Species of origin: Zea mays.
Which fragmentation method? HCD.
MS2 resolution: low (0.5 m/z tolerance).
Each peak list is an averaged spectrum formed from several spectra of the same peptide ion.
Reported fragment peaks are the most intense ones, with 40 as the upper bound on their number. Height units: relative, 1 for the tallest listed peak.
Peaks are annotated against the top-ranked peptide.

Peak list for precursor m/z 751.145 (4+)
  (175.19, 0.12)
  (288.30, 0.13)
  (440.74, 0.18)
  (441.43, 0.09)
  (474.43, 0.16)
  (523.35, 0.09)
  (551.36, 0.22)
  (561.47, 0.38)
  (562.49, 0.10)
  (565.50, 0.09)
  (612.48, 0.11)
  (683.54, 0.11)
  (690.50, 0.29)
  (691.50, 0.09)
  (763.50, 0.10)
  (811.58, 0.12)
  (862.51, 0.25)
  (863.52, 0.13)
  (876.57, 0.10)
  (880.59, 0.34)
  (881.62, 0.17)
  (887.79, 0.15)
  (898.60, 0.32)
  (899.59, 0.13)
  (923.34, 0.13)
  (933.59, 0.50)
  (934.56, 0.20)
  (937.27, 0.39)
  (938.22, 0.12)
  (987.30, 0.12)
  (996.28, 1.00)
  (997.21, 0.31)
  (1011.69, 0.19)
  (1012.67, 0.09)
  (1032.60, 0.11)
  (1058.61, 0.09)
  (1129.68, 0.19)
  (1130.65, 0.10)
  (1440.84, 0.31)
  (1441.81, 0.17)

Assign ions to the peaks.
y1 175.19; y2 288.30; y4 474.43; y5 561.47; y6 690.50; y8 876.57; y9 933.59; y10 1032.60; y11 1129.68; y11^2 565.50; y14 1440.84; y19^2 996.28; b5 612.48; b6 683.54; b7 811.58; b8 898.60; b9 1011.69; b16^2 887.79; b17^2 937.27; y19-H2O^2 987.30; b8-H2O 880.59; y5 isotope 562.49; y6 isotope 691.50; b8-H2O isotope 881.62; b8 isotope 899.59; y9 isotope 934.56; b9 isotope 1012.67; y11 isotope 1130.65; y14 isotope 1441.81

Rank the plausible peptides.
* KLQLEAQSIPNTTHPDVPVGGEESSVLR - 0.99

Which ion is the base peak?
Ion y19^2 is the peak at m/z 996.28: the last 19 residues (PNTTHPDVPVGGEESSVLR), charge 2+.